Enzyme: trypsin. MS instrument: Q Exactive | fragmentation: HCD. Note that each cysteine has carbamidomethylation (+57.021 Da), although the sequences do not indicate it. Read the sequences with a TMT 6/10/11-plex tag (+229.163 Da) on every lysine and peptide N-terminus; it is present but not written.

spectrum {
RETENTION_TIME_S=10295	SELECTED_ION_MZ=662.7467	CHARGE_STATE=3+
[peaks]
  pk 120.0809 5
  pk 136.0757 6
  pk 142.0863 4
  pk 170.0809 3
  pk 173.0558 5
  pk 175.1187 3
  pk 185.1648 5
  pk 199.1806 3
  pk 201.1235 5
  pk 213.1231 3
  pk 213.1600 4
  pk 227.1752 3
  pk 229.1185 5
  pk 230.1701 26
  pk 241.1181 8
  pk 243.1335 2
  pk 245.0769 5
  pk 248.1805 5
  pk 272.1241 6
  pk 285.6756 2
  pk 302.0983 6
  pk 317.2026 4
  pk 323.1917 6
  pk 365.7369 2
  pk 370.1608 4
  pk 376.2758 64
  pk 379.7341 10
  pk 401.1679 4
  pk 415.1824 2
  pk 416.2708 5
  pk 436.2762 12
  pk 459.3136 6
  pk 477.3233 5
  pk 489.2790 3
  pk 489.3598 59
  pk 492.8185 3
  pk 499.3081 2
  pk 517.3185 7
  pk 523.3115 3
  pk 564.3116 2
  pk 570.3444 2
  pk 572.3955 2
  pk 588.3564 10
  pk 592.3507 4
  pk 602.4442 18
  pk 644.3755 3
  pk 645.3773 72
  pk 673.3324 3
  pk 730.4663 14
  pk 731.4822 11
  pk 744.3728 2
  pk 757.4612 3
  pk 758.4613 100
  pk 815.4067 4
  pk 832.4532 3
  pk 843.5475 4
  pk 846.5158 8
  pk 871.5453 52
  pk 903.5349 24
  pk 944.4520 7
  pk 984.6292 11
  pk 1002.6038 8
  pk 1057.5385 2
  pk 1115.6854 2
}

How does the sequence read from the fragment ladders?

The precursor at m/z 662.7467 with charge 3+ has a neutral mass of 1985.218 Da.

y series (read from the C-terminus; start 19.018, water plus a proton):
y1 376.2758: +357.2580 = K(+229.16)
y2 489.3598: +113.0840 = L/I
y3 602.4442: +113.0844 = L/I
y4 731.4822: +129.0380 = E
y5 846.5158: +115.0336 = D
y6 903.5349: +57.0191 = G
y7 1002.6038: +99.0689 = V
y8 1115.6854: +113.0816 = L/I
Step from the last y ion to MH+: 870.54 = an open gap

Starting from a proton (1.007), the b series reads from the N-terminus:
b1 317.2026: +316.1953 = S with the terminal +229.16
b2 416.2708: +99.0682 = V
b3 517.3185: +101.0477 = T
b4 588.3564: +71.0379 = A
b5 645.3773: +57.0209 = G
b6 758.4613: +113.0840 = L/I
b7 871.5453: +113.0840 = L/I
b8 984.6292: +113.0839 = L/I

matched_peptide = SVTAGIIIVGDEILK; calculated_mass = 1985.218 Da. The steps do not tell L from I, so the letters chosen there are not shown by the ladders.

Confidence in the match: near certain, 99%
Matched peaks:
173.0558  int GD
185.1648  int IV-CO
199.1806  int II-CO
201.1235  int VT
213.1600  int IV
227.1752  int II
230.1701  intact tag
243.1335  int EI
245.0769  int DE
272.1241  int VGD
302.0983  int GDE
317.2026  b1
376.2758  y1
401.1679  int VGDE
415.1824  int GDEI
416.2708  b2
489.3598  y2
499.3081  b3-H2O
517.3185  b3
570.3444  b4-H2O
588.3564  b4
602.4442  y3
645.3773  b5
730.4663  a6
731.4822  y4
758.4613  b6
843.5475  a7
846.5158  y5
871.5453  b7
903.5349  y6
984.6292  b8
1002.6038  y7
1115.6854  y8